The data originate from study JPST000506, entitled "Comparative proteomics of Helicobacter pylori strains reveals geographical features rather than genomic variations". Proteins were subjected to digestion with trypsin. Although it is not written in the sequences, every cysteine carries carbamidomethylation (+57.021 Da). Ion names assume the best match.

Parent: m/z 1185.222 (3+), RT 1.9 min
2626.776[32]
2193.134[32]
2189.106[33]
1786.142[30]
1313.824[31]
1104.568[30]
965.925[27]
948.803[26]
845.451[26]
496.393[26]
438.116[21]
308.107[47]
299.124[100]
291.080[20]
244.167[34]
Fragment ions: y2 = 244.167, y8 = 845.451, y10 = 1104.568, b2 = 308.107
First choice: FCPTGGISADNM[Oxidation]HSYLNLENVLCVGGSWLTPK
P(correct): 0.60
Precursor neutral mass: 3552.644 Da